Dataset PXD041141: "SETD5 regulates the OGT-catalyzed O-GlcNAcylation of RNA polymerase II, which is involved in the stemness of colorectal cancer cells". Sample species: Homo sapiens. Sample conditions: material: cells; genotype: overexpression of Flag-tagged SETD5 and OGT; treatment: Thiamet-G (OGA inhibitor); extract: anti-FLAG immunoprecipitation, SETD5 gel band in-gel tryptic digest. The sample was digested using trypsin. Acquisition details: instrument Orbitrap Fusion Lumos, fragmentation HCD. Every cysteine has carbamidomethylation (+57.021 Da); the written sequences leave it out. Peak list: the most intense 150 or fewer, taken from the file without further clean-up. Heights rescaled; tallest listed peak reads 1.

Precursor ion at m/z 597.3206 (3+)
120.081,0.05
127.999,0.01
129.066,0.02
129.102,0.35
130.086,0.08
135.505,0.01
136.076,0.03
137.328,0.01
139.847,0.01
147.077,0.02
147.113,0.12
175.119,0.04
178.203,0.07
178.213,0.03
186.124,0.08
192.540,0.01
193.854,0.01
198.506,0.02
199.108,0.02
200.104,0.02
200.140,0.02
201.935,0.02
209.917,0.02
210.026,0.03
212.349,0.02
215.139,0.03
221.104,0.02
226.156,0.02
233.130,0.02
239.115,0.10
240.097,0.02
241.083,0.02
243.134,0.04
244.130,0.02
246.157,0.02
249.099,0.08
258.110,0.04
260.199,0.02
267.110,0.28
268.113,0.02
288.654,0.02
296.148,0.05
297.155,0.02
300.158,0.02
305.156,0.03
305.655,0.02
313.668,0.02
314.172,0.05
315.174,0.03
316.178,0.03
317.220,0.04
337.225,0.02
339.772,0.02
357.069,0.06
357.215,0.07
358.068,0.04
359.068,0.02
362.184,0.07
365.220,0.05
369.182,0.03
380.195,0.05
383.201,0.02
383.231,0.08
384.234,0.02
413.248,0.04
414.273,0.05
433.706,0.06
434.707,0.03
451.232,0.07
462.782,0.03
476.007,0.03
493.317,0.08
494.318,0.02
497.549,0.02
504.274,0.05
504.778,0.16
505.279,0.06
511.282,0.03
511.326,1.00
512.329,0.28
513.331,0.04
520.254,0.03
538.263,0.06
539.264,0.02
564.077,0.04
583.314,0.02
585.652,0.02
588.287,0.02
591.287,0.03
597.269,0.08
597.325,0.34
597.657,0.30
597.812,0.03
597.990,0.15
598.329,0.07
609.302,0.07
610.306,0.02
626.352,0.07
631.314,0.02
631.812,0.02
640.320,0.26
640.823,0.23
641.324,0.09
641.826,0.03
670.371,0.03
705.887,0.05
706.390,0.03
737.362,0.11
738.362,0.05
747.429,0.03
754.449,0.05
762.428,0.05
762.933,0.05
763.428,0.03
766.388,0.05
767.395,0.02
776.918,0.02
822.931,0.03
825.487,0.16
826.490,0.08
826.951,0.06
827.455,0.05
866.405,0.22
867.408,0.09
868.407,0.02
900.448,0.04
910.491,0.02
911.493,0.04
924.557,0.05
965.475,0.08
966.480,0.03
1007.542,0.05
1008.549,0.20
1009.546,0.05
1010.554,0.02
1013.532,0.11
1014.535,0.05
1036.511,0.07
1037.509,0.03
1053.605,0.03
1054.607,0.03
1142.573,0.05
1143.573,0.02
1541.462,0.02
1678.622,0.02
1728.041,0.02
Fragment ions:
y1 147.11
y2 260.20
y3 317.22
y4 414.27
y5 511.33
y6 626.35
y7 754.45
y8 825.49
y8^2 413.25
y9 924.56
y9^2 462.78
y10 1053.61
y13^2 670.37
y14^2 705.89
y15^2 762.43
y16^2 826.95
b2 267.11
b3 380.20
b4 451.23
b5 538.26
b6 609.30
b6^2 305.16
b7 737.36
b7^2 369.18
b8 866.41
b8^2 433.71
b9 965.48
b10 1036.51
b12^2 640.32
y1-H2O 129.10
y1-NH3 130.09
b2-H2O 249.10
b3-H2O 362.18
b5-H2O 520.25
b6-H2O 591.29
b6-H2O^2 296.15
b12-H2O^2 631.31
b12-NH3^2 631.81
a2 239.12
prec^3 597.33
internal AQ 200.10
internal AK 200.14
internal EL-CO 215.14
internal QE-H2O 240.10
internal EL 243.13
internal KD 244.13
internal QE 258.11
internal EVA 300.16
internal ELA 314.17
internal PPGI 365.22
b2 isotope 268.11
b6^2 isotope 305.66
y5 isotope 512.33
y5 2nd isotope 513.33
b5 isotope 539.26
prec^3 isotope 597.66
prec^3 2nd isotope 597.99
prec^3 3rd isotope 598.33
b6 isotope 610.31
b12^2 isotope 640.82
b12^2 2nd isotope 641.32
b12^2 3rd isotope 641.83
y14^2 isotope 706.39
b7 isotope 738.36
y15^2 isotope 762.93
y8 isotope 826.49
y16^2 isotope 827.46
b8 isotope 867.41
b8 2nd isotope 868.41
b9 isotope 966.48
b10 isotope 1037.51
y10 isotope 1054.61
Peptide matches:
1) HELASAQEVAKDPPGIK (confidence 99%)
Modified residues: none; Elemental formula: C78H128N22O26; Theoretical neutral mass: 1788.9370 Da; Explained intensity: 71%; Cleavages seen: 16 of 16; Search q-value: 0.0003